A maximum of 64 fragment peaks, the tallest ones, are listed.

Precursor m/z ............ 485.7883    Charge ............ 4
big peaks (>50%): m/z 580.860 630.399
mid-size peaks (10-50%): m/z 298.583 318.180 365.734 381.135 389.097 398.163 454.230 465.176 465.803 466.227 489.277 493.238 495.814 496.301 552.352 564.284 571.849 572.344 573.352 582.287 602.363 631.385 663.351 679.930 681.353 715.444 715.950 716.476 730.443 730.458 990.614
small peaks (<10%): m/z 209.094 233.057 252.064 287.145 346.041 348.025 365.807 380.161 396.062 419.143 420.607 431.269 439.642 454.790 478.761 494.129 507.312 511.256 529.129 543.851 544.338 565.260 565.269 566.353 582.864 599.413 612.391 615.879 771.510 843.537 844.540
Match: QPDGIAVVGIFLKIGREK - 99%
Modified residues: none | Monoisotopic mass: 1939.1255 Da | Error: -0.7 ppm | Intensity explained: 65% | Bonds covered: 12 of 17 | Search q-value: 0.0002 | Protein's organism: Mus musculus | Precursor neutral mass: 1939.124 Da | Residues the ladder does not order: Q1-P2, D3-G4, G15-K18
Ions assigned: y10^2+ 580.860, y11^2+ 630.399, b5-H2O 493.238, y9^2+ 552.352, y5 602.363, b6 582.287, y12^2+ 679.930, y8 990.614, y6 730.458, y8^2+ 495.814, b7-H2O 663.351, y4 489.277, y6^2+ 365.734, internal PDGIA 454.230, b4-NH3 381.135, b7 681.353, b4 398.163, y16^3+ 572.344, b6-H2O 564.284, y13^2+ M+1 715.950, y13^2+ 715.444, internal GIF 318.180, y10-H2O^2+ 571.849, b2-NH3 209.094, b6-NH3 565.260, y11^3+ 420.607, internal GIFL 431.269, b4-H2O 380.161, y7 843.537, b5 511.256

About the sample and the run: The sample under study is from Mus musculus. Experimental condition: material: liver; extract: endogenous peptide extract. Proteolytic digestion was not part of the sample preparation. Measured on timsTOF HT.